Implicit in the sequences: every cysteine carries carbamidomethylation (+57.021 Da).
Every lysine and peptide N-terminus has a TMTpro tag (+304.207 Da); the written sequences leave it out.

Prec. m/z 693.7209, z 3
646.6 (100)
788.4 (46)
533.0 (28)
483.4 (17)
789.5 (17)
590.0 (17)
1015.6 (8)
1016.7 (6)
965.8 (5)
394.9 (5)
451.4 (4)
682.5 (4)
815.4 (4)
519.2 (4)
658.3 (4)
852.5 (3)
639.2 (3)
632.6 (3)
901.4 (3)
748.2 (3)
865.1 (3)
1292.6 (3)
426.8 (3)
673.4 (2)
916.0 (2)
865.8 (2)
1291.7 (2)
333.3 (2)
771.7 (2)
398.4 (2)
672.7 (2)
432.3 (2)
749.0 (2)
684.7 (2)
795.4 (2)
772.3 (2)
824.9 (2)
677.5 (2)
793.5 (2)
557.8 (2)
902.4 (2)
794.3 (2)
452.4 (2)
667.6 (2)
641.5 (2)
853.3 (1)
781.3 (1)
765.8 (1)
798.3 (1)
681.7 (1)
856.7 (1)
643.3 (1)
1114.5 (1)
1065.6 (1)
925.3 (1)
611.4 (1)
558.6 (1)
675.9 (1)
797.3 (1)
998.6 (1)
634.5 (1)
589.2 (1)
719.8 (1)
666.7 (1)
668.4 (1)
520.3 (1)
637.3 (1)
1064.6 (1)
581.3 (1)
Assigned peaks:
y(3) +TGR	333.3
y(5) +SV	519.2
y(8) +PTA	788.4
y(8)++	394.9
y(9) +I	901.4
y(9)++	451.4
y(10) +N	1015.6
b(5)	852.5
b(6)++ +L	483.4
b(9) +VNI	1291.7
b(9)++	646.6
y(7)-H2O	673.4
b(13)-H2O++	815.4
b(14)-H2O++	865.1
b(2) or b(7)++	533.0
b(8)++ or y(6)	590.0
y(5) 13C	520.3
y(8) 13C	789.5
b(5) 13C	853.3
y(9) 13C	902.4
y(10) 13C	1016.7
Proposed sequence: NNYVGLVNIPTASVTGR
Match probability: 0.99
Monoisotopic mass: 2078.1445 Da; Matched intensity: 76%; Protein match: Ras GTPase-activating protein nGAP (RASAL2, Q9UJF2); Organism: Homo sapiens; Measured neutral mass: 2078.141 Da

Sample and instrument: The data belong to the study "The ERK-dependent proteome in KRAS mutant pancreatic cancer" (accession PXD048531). Sample source (organism): Homo sapiens. Sample conditions: material: cultured cells; health: pancreatic ductal adenocarcinoma (KRAS mutant); extract: total peptides (global proteome); multiplexed conditions: SCH772984 1 uM vs vehicle (DMSO), 1 h and 24 h; fraction: 16. The protease used was trypsin. Acquisition details: instrument Orbitrap Fusion Lumos, fragmentation CID. MS2 resolution: low (0.5 m/z tolerance).